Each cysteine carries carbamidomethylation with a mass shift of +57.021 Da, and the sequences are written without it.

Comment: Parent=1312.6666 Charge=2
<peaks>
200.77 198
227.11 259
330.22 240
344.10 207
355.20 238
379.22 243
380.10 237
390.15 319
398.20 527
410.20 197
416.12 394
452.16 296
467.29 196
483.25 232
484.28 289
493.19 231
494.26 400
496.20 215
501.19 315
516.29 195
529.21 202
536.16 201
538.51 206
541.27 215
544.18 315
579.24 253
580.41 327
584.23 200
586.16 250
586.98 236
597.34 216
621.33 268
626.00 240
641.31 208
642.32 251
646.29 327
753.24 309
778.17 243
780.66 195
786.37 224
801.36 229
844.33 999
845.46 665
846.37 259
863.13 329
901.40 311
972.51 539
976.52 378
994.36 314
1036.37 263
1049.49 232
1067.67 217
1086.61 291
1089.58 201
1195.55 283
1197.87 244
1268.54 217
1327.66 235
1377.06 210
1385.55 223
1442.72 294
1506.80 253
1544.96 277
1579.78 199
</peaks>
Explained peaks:
330.22,y3-NH3
398.20,b4-H2O
416.12,b4
501.19,a5
529.21,b5
642.32,b6-H2O
844.33,y7
845.46,y7 13C
901.40,b8-NH3
972.51,y8
1067.67,y9-H2O
1195.55,b10
Sequences that fit:
* SLNTLMEEYNQSEIKPLWTVTK (0.90)
Formula: C117H186N28O38S; Error: -0.7 ppm; Share of listed intensity explained: 28%; Bonds covered: 5 of 21; From protein: 60 kDa inner membrane insertion protein (Tery_4710, Q10VQ1); Organism: Trichodesmium erythraeum; Observed mass: 2623.319 Da

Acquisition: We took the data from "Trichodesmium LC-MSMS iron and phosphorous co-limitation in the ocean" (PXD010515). The sample was obtained from Trichodesmium erythraeum IMS101. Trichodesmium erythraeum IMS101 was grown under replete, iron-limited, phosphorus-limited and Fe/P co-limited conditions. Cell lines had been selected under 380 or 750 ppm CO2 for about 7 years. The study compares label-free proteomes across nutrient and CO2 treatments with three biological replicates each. Conditions of this sample: strain: IMS101. Proteins were proteolysed with trypsin. Recorded on Orbitrap Fusion. Fragment m/z values are accurate only to about 0.5.